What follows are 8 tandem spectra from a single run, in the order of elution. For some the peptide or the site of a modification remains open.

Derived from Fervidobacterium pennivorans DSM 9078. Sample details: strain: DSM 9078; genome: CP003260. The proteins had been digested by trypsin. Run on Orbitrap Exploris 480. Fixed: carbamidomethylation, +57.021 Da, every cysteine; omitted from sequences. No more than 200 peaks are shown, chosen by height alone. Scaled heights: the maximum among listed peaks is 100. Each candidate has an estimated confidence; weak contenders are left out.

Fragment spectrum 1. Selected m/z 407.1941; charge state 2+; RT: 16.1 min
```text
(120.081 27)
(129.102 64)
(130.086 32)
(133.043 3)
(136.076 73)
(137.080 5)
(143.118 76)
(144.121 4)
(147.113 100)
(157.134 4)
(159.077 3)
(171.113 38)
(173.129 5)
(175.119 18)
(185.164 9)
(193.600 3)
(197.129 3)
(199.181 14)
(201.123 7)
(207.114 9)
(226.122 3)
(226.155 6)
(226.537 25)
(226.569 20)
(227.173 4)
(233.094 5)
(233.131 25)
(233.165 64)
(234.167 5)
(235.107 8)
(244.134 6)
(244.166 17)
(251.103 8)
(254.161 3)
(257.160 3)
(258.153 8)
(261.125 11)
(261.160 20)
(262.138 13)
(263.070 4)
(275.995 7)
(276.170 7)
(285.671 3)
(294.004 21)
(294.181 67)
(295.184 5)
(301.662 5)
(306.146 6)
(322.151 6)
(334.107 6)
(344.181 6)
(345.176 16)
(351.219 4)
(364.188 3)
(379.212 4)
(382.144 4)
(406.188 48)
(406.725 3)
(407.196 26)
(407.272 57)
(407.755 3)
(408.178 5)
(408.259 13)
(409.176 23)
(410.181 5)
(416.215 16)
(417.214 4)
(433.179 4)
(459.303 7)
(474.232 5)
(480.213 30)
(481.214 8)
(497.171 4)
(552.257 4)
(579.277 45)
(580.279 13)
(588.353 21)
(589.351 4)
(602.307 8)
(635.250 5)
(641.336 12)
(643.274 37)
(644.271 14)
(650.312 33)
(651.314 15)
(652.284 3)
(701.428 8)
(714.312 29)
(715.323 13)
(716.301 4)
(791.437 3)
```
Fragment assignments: 147.113 (y1) | 262.138 (y2) | 409.176 (y3) | 480.213 (y4) | 643.274 (y5) | 714.312 (y6) | 171.113 (b2) | 129.102 (y1-H2O) | 130.086 (y1-NH3) | 345.176 (y3-CH4SO) | 416.215 (y4-CH4SO) | 579.277 (y5-CH4SO) | 650.312 (y6-CH4SO) | 143.118 (a2) | 407.196 (parent²⁺) | 306.146 (internal AYA) | 334.107 (internal AM(ox)D) | 382.144 (internal YAM(ox)) | 497.171 (internal YAM(ox)D) | 136.076 (imm Y) | 137.080 (imm Y 13C) | 144.121 (a2 13C) | 410.181 (y3 13C) | 417.214 (y4-CH4SO 13C) | 481.214 (y4 13C) | 580.279 (y5-CH4SO 13C) | 651.314 (y6-CH4SO 13C)
Sequences that fit:
1) VAYAM(ox)DK: 99%

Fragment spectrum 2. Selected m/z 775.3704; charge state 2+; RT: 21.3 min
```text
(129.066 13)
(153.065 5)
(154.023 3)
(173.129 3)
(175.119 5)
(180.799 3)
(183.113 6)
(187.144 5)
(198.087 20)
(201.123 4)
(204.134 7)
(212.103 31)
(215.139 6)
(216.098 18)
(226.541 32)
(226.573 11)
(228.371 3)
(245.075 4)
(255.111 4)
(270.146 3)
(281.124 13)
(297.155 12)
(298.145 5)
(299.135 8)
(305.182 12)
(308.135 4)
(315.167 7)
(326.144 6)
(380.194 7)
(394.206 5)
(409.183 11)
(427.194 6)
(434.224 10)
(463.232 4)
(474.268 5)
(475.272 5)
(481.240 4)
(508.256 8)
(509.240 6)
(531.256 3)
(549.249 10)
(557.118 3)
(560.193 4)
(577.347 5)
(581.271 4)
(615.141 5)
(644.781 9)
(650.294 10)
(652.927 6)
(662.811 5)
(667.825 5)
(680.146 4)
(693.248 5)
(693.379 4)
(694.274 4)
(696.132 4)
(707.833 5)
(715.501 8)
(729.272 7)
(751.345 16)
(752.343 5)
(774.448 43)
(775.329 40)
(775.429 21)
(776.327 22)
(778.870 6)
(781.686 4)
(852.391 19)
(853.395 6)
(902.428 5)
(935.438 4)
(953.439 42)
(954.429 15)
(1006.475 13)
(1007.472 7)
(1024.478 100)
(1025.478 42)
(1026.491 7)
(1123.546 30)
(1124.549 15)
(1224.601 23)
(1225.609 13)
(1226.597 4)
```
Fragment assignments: 204.134 (y2) | 305.182 (y3) | 434.224 (y4) | 549.249 (y5) | 650.294 (y6) | 751.345 (y7) | 852.391 (y8) | 953.439 (y9) | 1024.478 (y10) | 1123.546 (y11) | 1224.601 (y12) | 129.066 (b2) | 212.103 (b3) | 326.144 (b4) | 427.194 (b5) | 935.438 (y9-H2O) | 1006.475 (y10-H2O) | 308.135 (b4-H2O) | 409.183 (b5-H2O) | 508.256 (b6-H2O) | 509.240 (b6-NH3) | 173.129 (internal TV-CO) | 183.113 (internal TV-H2O) | 198.087 (internal T(-h2o)N) | 201.123 (internal TV) | 216.098 (internal NT) | 245.075 (internal DE) | 281.124 (internal T(-h2o)NT-H2O) | 297.155 (internal NTV-H2O) | 299.135 (internal T(-h2o)NT) | 315.167 (internal NTV) | 752.343 (y7 13C) | 853.395 (y8 13C) | 1007.472 (y10-H2O 13C) | 1025.478 (y10 13C) | 1124.549 (y11 13C) | 1225.609 (y12 13C)
Sequences that fit:
1) AGT(-h2o)NTVATTTTDETGK: 85%
2) something else: 15%

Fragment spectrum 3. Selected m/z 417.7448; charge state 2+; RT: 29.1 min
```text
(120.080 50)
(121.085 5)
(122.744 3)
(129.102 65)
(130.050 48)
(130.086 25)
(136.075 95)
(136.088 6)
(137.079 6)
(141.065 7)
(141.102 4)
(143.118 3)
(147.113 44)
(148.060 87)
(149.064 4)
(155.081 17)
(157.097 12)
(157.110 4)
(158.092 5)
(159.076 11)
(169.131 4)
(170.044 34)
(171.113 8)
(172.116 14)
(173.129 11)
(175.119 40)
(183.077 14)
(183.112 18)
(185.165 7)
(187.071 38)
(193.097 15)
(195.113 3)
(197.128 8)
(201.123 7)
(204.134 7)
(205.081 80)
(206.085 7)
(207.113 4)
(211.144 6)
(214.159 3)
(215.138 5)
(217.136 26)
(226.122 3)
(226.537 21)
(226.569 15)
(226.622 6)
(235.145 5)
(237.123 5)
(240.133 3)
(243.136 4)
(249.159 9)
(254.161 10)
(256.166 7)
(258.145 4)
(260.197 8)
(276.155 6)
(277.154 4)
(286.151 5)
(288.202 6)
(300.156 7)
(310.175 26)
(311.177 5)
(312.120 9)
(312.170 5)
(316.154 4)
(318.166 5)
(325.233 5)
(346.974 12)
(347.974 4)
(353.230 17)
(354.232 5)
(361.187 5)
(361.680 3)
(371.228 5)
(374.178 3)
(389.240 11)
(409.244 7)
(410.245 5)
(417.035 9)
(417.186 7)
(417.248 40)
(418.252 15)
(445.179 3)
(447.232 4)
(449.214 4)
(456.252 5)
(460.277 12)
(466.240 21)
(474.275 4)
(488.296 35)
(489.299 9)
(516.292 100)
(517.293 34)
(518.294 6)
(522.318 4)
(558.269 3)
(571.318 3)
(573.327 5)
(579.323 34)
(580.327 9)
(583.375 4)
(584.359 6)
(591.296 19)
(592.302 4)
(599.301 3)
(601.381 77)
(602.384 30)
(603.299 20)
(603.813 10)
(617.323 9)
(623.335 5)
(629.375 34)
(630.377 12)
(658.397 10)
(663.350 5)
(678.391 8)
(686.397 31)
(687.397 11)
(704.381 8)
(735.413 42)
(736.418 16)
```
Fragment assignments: 175.119 (y1) | 466.240 (y3) | 579.323 (y4) | 678.391 (y5) | 735.413 (y6) | 157.097 (b2) | 256.166 (b3) | 158.092 (y1-NH3) | 286.151 (y2-NH3) | 449.214 (y3-NH3) | 129.102 (a2) | 136.075 (imm Y) | 137.079 (imm Y 13C) | 580.327 (y4 13C) | 736.418 (y6 13C)
Sequences that fit:
1) VGVIYQR: 80%
2) something else: 20%

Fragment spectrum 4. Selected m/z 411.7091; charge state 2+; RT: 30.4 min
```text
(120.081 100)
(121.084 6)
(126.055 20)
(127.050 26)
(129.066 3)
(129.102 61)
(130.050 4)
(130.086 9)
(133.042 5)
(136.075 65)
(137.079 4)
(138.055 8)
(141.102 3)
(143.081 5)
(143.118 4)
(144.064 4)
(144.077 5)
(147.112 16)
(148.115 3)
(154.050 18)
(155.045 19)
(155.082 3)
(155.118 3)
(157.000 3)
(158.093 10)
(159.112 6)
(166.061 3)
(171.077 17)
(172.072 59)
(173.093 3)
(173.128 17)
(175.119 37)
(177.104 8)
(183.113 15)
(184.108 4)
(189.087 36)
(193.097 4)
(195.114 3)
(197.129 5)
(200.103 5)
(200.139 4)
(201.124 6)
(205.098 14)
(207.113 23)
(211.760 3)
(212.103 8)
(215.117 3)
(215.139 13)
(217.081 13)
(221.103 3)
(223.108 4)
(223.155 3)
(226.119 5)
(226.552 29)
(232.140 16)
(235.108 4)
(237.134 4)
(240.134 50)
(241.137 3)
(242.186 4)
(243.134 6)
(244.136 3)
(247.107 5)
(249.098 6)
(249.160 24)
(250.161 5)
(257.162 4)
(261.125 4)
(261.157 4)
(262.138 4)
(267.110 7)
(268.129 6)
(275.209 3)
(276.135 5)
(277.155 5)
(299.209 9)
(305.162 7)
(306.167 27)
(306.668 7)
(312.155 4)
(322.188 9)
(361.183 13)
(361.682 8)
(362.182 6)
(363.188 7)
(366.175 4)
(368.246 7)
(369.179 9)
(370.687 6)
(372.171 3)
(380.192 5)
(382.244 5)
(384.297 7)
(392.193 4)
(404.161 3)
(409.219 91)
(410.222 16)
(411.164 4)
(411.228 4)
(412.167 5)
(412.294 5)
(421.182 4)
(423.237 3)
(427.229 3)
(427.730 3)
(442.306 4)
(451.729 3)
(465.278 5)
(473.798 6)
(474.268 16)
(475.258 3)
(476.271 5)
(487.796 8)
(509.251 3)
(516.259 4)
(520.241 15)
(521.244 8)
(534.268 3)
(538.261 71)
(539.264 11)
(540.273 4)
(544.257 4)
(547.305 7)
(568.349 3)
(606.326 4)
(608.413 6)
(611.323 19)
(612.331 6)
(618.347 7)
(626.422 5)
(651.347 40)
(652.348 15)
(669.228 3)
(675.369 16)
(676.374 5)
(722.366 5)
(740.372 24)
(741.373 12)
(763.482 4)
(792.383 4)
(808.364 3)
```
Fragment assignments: 175.119 (y1) | 322.188 (y2) | 409.219 (y3) | 538.261 (y4) | 651.347 (y5) | 172.072 (b2) | 158.093 (y1-NH3) | 305.162 (y2-NH3) | 392.193 (y3-NH3) | 261.125 (y4-NH3²⁺) | 155.045 (b2-NH3) | 268.129 (b3-NH3) | 144.077 (a2) | 257.162 (a3) | 120.081 (imm F) | 121.084 (imm F 13C) | 410.222 (y3 13C) | 411.228 (y3 13C2) | 539.264 (y4 13C) | 540.273 (y4 13C2) | 652.348 (y5 13C)
Sequences that fit:
1) GNLESFR: 98%

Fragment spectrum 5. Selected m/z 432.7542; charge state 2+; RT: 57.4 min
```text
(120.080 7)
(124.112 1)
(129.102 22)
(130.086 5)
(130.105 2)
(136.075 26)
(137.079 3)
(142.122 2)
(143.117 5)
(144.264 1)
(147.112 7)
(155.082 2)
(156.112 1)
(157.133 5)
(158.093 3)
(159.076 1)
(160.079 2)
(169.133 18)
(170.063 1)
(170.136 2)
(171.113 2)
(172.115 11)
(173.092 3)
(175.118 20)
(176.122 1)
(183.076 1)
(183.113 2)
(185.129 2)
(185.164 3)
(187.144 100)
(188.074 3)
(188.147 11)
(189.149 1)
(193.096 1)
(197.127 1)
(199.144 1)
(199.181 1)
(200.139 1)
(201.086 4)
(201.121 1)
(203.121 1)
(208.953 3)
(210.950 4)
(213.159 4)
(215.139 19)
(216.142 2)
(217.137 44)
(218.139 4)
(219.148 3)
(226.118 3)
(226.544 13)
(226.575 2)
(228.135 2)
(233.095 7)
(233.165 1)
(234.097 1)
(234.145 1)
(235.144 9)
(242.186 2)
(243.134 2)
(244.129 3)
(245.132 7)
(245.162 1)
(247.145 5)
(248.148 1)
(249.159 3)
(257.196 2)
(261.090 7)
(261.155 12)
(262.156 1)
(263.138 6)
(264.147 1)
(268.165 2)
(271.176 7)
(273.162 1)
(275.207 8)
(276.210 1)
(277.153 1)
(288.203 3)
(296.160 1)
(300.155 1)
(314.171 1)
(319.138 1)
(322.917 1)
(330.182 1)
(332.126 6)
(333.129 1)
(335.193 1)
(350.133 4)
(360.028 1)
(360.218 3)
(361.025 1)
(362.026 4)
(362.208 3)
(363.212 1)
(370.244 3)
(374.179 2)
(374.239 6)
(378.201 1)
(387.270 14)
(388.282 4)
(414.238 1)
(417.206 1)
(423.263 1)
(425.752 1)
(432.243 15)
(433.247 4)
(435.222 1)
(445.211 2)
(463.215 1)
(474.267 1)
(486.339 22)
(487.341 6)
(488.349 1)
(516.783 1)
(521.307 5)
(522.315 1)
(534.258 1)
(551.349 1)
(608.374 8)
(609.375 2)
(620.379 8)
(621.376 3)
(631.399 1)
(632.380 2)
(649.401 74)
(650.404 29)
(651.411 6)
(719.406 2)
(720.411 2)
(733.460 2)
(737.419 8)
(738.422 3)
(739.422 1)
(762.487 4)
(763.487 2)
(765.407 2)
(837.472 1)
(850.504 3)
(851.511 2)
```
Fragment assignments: 147.112 (y1) | 261.155 (y2) | 374.239 (y3) | 521.307 (y4) | 620.379 (y5) | 733.460 (y6) | 245.132 (b2) | 129.102 (y1-H2O) | 130.086 (y1-NH3) | 244.129 (y2-NH3) | 217.137 (a2) | 120.080 (imm F) | 130.105 (y1-H2O 13C) | 218.139 (a2 13C) | 262.156 (y2 13C) | 522.315 (y4 13C) | 621.376 (y5 13C)
Sequences that fit:
1) MIVFINK: 90%

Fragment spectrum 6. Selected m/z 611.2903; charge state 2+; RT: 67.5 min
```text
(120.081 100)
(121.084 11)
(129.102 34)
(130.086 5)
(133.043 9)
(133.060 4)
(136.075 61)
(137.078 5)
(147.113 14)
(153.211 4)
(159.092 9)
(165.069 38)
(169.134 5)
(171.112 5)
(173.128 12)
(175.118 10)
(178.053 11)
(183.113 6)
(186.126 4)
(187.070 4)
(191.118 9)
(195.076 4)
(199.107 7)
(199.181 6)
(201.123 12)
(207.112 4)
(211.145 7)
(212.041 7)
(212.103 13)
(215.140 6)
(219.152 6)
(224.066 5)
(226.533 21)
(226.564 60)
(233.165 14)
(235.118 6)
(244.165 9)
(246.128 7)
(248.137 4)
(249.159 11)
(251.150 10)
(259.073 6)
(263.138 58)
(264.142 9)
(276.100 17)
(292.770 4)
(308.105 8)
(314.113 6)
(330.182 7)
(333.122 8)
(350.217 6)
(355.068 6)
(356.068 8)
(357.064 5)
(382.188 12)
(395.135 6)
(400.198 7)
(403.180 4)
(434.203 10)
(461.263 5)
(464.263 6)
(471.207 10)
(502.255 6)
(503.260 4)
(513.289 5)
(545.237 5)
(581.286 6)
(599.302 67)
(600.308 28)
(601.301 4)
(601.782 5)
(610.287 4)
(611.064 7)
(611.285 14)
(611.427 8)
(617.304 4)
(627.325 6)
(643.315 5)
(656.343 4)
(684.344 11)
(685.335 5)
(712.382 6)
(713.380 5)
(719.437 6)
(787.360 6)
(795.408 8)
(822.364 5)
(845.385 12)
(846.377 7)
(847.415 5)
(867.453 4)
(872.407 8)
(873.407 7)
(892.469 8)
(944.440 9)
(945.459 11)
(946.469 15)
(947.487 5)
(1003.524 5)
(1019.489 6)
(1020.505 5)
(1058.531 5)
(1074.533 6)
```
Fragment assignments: 263.138 (y2) | 400.198 (y3) | 946.469 (y8) | 1074.533 (y9) | 276.100 (b2) | 333.122 (b3) | 382.188 (y3-H2O) | 212.103 (b2-CH4SO) | 259.073 (b2-NH3) | 611.285 (parent²⁺) | 350.217 (internal VLH) | 434.203 (internal GYNV) | 464.263 (internal NVLH) | 120.081 (imm F) | 136.075 (imm Y) | 121.084 (imm F 13C) | 137.078 (imm Y 13C) | 264.142 (y2 13C)
Sequences that fit:
1) M(ox)QGYNVLHPF: 75%
2) something else: 25%

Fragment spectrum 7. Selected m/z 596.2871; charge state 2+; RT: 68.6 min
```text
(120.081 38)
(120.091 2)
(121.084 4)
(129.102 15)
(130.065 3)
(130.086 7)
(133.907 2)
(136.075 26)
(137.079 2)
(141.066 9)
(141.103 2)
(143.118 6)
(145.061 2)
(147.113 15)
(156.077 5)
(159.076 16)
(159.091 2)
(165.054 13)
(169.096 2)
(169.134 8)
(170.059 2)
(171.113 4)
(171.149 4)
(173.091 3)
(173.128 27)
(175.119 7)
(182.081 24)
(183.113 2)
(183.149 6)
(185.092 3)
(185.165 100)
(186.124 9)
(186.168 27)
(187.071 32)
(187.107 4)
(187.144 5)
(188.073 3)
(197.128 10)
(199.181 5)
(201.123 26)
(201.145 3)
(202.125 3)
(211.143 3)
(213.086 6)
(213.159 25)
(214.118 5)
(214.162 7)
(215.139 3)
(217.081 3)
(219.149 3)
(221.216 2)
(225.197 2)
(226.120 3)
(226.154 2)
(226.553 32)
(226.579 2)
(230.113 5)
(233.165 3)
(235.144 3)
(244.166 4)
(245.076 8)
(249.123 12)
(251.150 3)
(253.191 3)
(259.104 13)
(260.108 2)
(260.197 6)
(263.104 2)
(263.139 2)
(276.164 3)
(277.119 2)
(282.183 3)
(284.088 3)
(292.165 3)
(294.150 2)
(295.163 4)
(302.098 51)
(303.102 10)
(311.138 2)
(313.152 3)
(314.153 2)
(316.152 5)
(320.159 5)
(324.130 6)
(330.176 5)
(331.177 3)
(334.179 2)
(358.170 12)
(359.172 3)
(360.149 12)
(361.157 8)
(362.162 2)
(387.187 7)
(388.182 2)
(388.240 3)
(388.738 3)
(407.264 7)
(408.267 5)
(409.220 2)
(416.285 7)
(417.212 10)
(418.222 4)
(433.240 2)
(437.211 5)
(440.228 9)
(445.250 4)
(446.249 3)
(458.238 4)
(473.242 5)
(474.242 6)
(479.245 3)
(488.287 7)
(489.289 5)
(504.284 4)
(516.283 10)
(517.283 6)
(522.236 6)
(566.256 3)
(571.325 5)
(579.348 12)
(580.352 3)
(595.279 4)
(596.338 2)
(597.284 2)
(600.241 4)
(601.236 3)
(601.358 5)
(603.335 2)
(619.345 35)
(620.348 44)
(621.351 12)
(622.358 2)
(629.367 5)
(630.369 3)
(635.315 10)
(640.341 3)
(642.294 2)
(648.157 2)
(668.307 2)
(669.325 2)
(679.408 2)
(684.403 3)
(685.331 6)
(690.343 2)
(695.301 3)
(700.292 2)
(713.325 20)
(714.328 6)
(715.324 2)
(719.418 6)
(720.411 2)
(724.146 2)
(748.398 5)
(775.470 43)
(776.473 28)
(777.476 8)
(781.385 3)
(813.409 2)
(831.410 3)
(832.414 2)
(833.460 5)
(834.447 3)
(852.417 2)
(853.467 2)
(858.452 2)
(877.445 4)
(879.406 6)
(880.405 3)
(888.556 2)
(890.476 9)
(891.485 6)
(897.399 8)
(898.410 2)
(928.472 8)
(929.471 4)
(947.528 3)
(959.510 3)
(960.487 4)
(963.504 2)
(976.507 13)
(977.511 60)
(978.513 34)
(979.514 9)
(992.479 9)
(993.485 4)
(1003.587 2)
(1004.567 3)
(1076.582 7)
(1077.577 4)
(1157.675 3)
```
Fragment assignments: 182.081 (y1) | 295.163 (y2) | 479.245 (y4) | 858.452 (y7) | 458.238 (y8²⁺) | 277.119 (b2) | 600.241 (b5) | 713.325 (b6) | 897.399 (b8) | 259.104 (b2-H2O) | 695.301 (b6-H2O) | 879.406 (b8-H2O) | 992.479 (b9-H2O) | 249.123 (a2) | 685.331 (a6) | 120.081 (imm F) | 136.075 (imm Y) | 121.084 (imm F 13C) | 137.079 (imm Y 13C) | 260.108 (b2-H2O 13C) | 714.328 (b6 13C) | 880.405 (b8-H2O 13C) | 898.410 (b8 13C) | 993.485 (b9-H2O 13C)
Sequences that fit:
1) FEGEHLPSLY: 65%
2) something else: 35%

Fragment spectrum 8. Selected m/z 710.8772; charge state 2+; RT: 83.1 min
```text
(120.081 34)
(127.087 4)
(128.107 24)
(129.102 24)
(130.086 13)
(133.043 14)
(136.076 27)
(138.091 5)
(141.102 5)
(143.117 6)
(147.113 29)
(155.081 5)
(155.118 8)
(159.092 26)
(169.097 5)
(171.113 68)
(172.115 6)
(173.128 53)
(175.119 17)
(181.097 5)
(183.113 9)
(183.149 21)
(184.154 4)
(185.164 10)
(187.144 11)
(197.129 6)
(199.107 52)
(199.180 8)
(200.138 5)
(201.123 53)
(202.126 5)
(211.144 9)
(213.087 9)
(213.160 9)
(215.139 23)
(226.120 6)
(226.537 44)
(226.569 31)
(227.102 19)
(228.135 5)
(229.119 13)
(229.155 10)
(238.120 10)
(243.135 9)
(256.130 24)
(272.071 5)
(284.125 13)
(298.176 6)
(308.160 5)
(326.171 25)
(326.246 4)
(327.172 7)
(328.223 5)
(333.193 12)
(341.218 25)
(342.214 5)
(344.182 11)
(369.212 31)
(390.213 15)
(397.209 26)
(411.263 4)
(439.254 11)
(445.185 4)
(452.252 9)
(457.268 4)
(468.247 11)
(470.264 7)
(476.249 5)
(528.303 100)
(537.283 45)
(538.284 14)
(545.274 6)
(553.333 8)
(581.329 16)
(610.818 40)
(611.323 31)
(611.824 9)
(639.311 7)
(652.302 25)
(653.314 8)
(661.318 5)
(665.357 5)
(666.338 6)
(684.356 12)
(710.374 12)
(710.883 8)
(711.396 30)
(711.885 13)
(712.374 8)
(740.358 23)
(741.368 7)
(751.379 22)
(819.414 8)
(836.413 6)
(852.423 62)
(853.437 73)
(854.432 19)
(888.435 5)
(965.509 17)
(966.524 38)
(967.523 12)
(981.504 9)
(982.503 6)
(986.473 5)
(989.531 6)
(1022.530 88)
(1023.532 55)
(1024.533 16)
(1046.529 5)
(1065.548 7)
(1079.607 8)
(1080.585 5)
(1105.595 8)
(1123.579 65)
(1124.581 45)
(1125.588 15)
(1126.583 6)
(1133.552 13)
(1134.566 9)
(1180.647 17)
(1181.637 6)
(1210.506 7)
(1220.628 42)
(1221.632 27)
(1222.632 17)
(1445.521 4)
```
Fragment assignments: 147.113 (y1) | 333.193 (y2) | 390.213 (y3) | 537.283 (y4) | 652.302 (y5) | 751.379 (y6) | 852.423 (y7) | 965.509 (y8) | 1022.530 (y9) | 1123.579 (y10) | 1220.628 (y11) | 610.818 (y11²⁺) | 201.123 (b2) | 298.176 (b3) | 129.102 (y1-H2O) | 130.086 (y1-NH3) | 183.113 (b2-H2O) | 173.128 (a2) | 238.120 (internal PTG-H2O) | 256.130 (internal PTG) | 369.212 (internal PTGL) | 470.264 (internal PTGLT) | 120.081 (imm F) | 159.092 (imm W) | 202.126 (b2 13C) | 538.284 (y4 13C) | 611.323 (y11²⁺ 13C) | 611.824 (y11²⁺ 13C2) | 1023.532 (y9 13C) | 1024.533 (y9 13C2) | 1124.581 (y10 13C) | 1125.588 (y10 13C2) | 1126.583 (y10 13C3) | 1221.632 (y11 13C) | 1222.632 (y11 13C2)
Sequences that fit:
1) VTPTGLTVDFGWK: 99%